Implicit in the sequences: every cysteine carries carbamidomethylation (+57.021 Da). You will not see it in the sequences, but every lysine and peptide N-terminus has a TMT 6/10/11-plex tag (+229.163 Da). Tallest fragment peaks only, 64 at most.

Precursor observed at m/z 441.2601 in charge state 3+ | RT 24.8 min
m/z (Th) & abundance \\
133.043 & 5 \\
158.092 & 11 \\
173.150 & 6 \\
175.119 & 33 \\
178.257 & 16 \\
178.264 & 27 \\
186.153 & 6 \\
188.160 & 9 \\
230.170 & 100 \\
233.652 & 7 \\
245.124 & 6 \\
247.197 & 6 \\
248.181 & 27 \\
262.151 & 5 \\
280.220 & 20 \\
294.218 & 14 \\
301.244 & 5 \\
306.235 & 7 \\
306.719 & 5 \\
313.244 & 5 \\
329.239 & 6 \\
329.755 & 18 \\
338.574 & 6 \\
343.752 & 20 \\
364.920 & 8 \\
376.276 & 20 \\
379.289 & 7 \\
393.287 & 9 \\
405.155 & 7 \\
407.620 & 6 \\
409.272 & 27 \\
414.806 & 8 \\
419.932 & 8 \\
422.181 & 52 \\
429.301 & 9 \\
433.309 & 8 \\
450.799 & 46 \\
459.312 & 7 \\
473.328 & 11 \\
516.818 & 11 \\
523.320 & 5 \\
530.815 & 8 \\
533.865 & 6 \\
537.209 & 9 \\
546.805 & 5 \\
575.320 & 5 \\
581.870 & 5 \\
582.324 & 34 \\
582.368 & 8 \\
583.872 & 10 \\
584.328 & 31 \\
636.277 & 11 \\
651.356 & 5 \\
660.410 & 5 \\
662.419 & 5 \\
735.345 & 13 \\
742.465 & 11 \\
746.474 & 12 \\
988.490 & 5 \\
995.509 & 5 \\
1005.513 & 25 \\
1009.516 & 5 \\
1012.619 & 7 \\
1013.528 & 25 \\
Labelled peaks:
y1	175.119
y2	262.151
y3	422.181
y4	537.209
y5	636.277
y6	735.345
b1²⁺	294.218
b2²⁺	343.752
b3²⁺	393.287
b4²⁺	450.799
b5²⁺	530.815
y1-NH3	158.092
y2-NH3	245.124
y3-NH3	405.155
immonium C(cam)	133.043
intact tag	230.170
Interpretation: KVVDCSR
Match confidence: very strong
Mods: only the fixed ones; Molecular formula: C50[13C]8H102N14[15N]2O16S; Calculated monoisotopic mass: 1320.7590 Da; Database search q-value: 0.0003; Taxon: Cricetulus griseus; Neutral mass: 1320.758 Da; Residues whose order the peaks leave open: none

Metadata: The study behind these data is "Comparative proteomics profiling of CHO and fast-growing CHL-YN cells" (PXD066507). Sample from Cricetulus griseus. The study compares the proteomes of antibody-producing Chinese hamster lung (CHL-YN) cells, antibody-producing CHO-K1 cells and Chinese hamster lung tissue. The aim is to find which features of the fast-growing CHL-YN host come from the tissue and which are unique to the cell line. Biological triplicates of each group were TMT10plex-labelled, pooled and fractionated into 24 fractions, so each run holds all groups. Experimental condition: tmt channels: CHO-K1-IgG cells, CHL-YN-IgG cells, lung tissue (triplicates); fraction: 12. Peptides were produced with trypsin as the protease. The spectra come from Orbitrap Fusion Lumos, and fragmentation was by HCD.